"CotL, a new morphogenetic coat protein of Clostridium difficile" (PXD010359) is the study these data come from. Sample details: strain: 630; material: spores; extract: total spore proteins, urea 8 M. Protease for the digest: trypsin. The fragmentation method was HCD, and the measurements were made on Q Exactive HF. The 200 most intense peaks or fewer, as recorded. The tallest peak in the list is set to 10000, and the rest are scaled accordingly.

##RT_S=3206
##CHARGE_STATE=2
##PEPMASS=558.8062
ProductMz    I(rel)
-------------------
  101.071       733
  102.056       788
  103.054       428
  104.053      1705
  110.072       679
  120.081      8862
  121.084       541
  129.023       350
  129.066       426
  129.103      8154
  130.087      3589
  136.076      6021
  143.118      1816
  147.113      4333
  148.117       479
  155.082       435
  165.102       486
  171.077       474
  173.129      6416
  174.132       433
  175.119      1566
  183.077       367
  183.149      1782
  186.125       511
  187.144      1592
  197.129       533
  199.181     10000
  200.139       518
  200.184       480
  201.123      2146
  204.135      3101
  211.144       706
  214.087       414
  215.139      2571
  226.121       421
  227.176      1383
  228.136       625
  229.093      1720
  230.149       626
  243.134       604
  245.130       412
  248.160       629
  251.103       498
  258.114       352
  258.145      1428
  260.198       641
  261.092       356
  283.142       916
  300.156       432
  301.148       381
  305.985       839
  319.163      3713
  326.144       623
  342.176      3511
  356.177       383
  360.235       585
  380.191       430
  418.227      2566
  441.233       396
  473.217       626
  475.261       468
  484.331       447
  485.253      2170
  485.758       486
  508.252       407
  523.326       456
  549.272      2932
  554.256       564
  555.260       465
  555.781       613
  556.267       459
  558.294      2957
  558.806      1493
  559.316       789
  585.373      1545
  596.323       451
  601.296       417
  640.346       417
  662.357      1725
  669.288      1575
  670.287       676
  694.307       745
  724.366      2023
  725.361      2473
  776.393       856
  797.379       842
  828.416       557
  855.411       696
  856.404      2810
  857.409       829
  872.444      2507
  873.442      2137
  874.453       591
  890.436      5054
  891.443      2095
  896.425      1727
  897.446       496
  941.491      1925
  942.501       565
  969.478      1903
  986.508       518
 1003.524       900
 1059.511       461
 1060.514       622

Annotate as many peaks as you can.
m/z 147.113: y1+ +K
m/z 204.135: y2+ +G
m/z 319.163: y3+ +D
m/z 418.227: y4+ +V
m/z 549.272: y5+ +M
m/z 662.357: y6+ +L
m/z 776.393: y7+ +N
m/z 890.436: y8+ +N
m/z 1003.524: y9+ +I
m/z 227.176: b2+ +LI
m/z 129.103: y1-H2O+
m/z 130.087: y1-NH3+
m/z 186.125: y2-H2O+
m/z 380.191: y7-NH3++
m/z 986.508: y9-NH3+
m/z 199.181: a2+
m/z 558.806: parent++
m/z 342.176: internal INN
m/z 473.217: internal NNLM
m/z 104.053: imm(M)
m/z 148.117: y1+ iso1
m/z 200.184: a2+ iso1
m/z 891.443: y8+ iso1

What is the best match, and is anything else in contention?
LINNLMVDGK
Posterior probability: 0.99

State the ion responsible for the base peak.
m/z 199.181 is identified as a2+, representing the first 2 residues (LI), charge 1+, minus CO.